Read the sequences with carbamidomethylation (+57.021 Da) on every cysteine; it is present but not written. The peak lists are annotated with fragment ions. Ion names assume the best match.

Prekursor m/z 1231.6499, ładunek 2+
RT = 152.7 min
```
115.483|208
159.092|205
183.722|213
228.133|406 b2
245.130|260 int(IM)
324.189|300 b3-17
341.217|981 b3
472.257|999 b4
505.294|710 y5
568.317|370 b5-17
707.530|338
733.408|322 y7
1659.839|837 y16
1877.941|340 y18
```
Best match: QVIMIFAGNEGLLDDIEVSAVTK [90%]
Molecular formula: C109H180N26O36S; Precursor error: +3.2 ppm; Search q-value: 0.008; Neutral mass: 2461.285 Da

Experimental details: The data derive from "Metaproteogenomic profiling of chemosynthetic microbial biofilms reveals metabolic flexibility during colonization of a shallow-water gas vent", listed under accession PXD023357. Recorded for this sample: organism: microbial mat metagenome (Epsilon- and Gammaproteobacteria); material: filamentous microbial biofilm; setting: shallow-water marine gas vent, about 3 m depth; extract: total protein, Laemmli buffer and urea, in-gel trypsin digest; method: label-free nanoLC-MS/MS, C18, Q Exactive HF, data-dependent acquisition. Proteolytic enzyme: trypsin.